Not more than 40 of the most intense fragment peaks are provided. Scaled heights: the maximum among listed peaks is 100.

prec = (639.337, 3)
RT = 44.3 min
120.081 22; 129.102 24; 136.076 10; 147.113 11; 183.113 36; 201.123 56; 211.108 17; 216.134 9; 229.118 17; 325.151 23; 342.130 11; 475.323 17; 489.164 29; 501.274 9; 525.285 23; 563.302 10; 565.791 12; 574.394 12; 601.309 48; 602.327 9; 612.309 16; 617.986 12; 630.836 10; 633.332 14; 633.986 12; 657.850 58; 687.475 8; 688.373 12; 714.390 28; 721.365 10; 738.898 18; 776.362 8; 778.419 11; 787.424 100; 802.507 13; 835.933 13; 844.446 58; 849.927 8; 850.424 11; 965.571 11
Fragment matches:
ion	m/z
y1+ +K	147.113
y4+ +SKL	475.323
y5+ +V	574.394
y6+ +L	687.475
y7+ +D	802.507
y8+ +Y	965.571
y11++ +C(cam)HL	688.373
y12++ +T	738.898
y13++ +P	787.424
y13+++	525.285
y14++ +N	844.446
y14+++	563.302
b2+ +EV	229.118
y1-H2O+	129.102
y13-H2O++	778.419
y14-NH3++	835.933
b2-H2O+	211.108
b3-H2O+	325.151
a2+	201.123
precursor-H2O+++	633.332
internal-SK	216.134
Y immonium	136.076
Best hit: EVNPTC(cam)HLYDLVSKLK
Probability correct: 99%
Runners-up: n/a
Elemental formula: C85H138N22O26S; Calculated mass: 1914.9873 Da; Bonds covered: 10 of 15; Observed mass: 1914.989 Da; Residues whose order the peaks leave open: E1-V2, C6-L8, S13-L15

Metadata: Sample details: run type: standard. Ions fragmented via HCD. Sample: chemically synthesised peptides.